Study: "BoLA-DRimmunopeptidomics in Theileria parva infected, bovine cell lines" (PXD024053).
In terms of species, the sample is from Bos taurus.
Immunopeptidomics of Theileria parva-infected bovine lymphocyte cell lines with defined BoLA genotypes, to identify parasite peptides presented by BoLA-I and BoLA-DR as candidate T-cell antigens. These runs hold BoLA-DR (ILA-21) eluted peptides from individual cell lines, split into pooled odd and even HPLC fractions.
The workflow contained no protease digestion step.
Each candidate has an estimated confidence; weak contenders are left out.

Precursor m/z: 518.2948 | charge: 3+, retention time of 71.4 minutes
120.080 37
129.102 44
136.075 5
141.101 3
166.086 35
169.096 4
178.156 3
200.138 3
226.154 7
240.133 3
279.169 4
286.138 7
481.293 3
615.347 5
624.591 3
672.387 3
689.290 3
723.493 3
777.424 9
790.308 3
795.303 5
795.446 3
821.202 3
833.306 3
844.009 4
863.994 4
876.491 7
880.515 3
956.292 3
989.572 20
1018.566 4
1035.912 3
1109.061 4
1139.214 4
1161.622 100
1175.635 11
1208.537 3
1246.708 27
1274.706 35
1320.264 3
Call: TDRKYLVIGDLLF
Chance of being right: 99%
Elemental formula: C73H117N17O20
Precursor mass error: -2.3 ppm
Backbone bonds with an ion: 6 of 12
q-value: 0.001
Protein match: Synaptogyrin-2 (SYNGR2, A7E3W5)
Protein positions: 99-111
Order taken from the database: T1-L6, G9-D10
Assigned peaks:
120.080 37 imm F
129.102 44 n/a
136.075 5 imm Y
141.101 3 n/a
166.086 35 y1
169.096 4 n/a
178.156 3 n/a
200.138 3 n/a
226.154 7 n/a
240.133 3 n/a
279.169 4 y2
286.138 7 int(IGD)
481.293 3 n/a
615.347 5 n/a
624.591 3 n/a
672.387 3 n/a
689.290 3 n/a
723.493 3 n/a
777.424 9 b6
790.308 3 n/a
795.303 5 n/a
795.446 3 n/a
821.202 3 n/a
833.306 3 n/a
844.009 4 n/a
863.994 4 n/a
876.491 7 b7
880.515 3 n/a
956.292 3 n/a
989.572 20 b8
1018.566 4 n/a
1035.912 3 n/a
1109.061 4 n/a
1139.214 4 n/a
1161.622 100 b10
1175.635 11 n/a
1208.537 3 n/a
1246.708 27 a11
1274.706 35 b11
1320.264 3 n/a